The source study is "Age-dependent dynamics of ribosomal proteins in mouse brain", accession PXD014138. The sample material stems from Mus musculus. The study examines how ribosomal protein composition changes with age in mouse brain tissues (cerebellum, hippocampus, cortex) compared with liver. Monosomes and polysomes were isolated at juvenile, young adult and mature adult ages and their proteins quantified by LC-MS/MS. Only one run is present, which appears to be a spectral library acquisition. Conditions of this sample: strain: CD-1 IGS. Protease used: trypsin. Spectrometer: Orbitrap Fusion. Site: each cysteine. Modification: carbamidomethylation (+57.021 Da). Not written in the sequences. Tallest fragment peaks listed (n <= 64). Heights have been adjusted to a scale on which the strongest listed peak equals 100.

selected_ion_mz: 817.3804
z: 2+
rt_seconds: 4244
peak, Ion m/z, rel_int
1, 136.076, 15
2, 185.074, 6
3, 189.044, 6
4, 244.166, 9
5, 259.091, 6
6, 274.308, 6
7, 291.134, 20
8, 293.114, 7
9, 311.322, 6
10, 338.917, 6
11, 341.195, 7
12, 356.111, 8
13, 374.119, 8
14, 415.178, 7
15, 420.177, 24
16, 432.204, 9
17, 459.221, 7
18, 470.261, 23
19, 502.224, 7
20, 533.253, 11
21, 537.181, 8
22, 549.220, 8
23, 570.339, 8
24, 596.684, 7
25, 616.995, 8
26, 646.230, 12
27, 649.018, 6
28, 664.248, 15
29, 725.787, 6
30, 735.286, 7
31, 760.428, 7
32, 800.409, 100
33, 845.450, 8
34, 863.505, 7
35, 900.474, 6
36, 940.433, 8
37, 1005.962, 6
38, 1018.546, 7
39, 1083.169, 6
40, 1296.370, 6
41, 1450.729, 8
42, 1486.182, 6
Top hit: [+27.9949]-VYEEDAVPGLTPCR
Confidence in the match: 90%
Calculated monoisotopic mass: 1632.7454 Da
Mass error: +0.5 ppm
Share of listed intensity explained: 55%
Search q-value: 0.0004
Protein match: Cytochrome b-c1 complex subunit 1, mitochondrial (Uqcrc1, Q9CZ13)
Position in protein: 256-269
Observed mass: 1632.746 Da
Stretches of unproven order: V1-Y2, P8-L10, P12-R14
Fragment assignments: [(136.076, "Y immonium"), (259.091, "int(EE)"), (291.134, "b2"), (293.114, "int(YE)"), (356.111, "int(EED-H2O)"), (374.119, "int(EED)"), (415.178, "y3-NH3"), (420.177, "b3"), (432.204, "y3"), (533.253, "y4"), (537.181, "int(YEED)"), (549.220, "b4"), (664.248, "b5"), (735.286, "b6"), (800.409, "y7")]